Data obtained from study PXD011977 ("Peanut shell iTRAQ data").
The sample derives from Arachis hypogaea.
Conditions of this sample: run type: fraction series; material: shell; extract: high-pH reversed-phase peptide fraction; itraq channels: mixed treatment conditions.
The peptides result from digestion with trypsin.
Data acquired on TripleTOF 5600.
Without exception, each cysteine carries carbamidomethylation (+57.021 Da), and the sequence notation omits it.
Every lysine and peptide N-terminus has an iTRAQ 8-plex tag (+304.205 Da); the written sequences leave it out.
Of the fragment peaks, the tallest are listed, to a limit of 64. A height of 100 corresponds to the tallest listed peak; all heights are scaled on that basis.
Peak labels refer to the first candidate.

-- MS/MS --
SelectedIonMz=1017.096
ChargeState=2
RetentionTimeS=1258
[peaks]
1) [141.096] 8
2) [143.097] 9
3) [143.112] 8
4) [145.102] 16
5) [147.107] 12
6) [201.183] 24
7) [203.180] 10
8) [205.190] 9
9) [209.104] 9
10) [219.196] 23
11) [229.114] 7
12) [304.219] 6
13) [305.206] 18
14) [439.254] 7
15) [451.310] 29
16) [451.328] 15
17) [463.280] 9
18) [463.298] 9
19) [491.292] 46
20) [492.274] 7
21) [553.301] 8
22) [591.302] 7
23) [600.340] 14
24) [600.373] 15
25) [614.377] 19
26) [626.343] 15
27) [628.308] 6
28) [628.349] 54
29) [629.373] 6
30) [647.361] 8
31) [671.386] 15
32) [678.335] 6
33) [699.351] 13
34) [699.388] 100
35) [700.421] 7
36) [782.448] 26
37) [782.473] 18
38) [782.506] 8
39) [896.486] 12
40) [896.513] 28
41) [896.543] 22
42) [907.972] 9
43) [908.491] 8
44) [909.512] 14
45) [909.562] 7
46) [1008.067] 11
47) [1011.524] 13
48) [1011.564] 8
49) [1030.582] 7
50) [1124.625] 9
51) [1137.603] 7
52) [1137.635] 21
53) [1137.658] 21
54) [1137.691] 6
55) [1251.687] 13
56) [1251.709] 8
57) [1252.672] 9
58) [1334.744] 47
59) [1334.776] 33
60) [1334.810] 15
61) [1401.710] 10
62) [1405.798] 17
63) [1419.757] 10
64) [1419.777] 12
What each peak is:
699.388	b3
628.349	b2
491.292	b1
1334.776	y9
896.513	y5
1137.635	b7
614.377	y2
782.473	y4
1405.798	y10
626.343	b8++
671.386	a3
909.512	b5
1251.687	b8
1419.777	b10
1008.067	precursor-H2O++
463.298	a1
209.104	internal HA
1124.625	y7
553.301	internal PLIDN
439.254	internal PLID
Call: WHAPLIDNPAYK, firm
Chemical formula: C82[13C]14H145N23[15N]2O23; Intensity explained: 46%; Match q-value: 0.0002; Neutral mass: 2032.177 Da